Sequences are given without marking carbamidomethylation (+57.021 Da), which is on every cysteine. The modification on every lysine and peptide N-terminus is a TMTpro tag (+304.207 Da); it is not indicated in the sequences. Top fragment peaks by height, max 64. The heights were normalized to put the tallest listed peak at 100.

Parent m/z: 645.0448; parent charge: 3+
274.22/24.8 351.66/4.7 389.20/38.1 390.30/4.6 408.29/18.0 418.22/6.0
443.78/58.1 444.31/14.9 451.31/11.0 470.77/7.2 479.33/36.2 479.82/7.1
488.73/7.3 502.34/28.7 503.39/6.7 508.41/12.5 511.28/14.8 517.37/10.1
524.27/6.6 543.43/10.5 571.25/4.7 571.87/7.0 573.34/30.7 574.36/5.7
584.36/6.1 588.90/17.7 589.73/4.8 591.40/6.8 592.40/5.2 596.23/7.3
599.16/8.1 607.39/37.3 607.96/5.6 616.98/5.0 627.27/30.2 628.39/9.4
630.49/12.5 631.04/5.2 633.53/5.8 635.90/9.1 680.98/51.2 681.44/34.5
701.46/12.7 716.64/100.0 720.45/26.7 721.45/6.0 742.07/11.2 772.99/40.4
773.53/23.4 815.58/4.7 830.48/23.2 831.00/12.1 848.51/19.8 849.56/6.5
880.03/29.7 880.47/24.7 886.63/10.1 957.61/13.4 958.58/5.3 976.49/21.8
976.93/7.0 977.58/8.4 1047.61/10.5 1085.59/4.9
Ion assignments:
mz,ion
274.22,y2 +VR
389.20,y3 +D
502.34,y4 +L
573.34,y5 +A
720.45,y6 +F
848.51,y7 +Q
976.49,y8 +Q
488.73,y8++
1047.61,y9 +A
524.27,y9++
616.98,y11++ +NA
418.22,b1 +I
517.37,b2 +V
630.49,b3 +L
701.46,b4 +A
815.58,b5 +N
408.29,b5++
886.63,b6 +A
443.78,b6++
957.61,b7 +A
479.33,b7++
1085.59,b8 +Q
543.43,b8++
607.39,b9++ +Q
680.98,b10++ +F
716.64,b11++ +A
772.99,b12++ +L
880.03,b14++ +DV
830.48,b13++ or y7-H2O
503.39,y4 isotope
574.36,y5 isotope
721.45,y6 isotope
849.56,y7 isotope
958.58,b7 isotope
Top hit: IVLANAAQQFALDVR
Probability correct: 99%
Alternative assignments: none close
Mods: only the fixed ones | Intensity explained: 69% | Bonds covered: 14 of 14 | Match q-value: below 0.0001 | Protein: Aconitate hydratase (KY5_6133, A0A291QHG3) | Residues: 375-389 | Species: Streptomyces formicae

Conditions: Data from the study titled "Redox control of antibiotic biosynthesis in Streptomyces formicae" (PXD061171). The sample is from Streptomyces formicae. The sample: material: whole-cell biomass; medium: SFM agar; time: 5 days growth. Enzyme used for proteolysis: trypsin. MS instrument: Orbitrap Eclipse | fragmentation: CID. Fragments were measured at unit resolution, so match them within 0.5 m/z.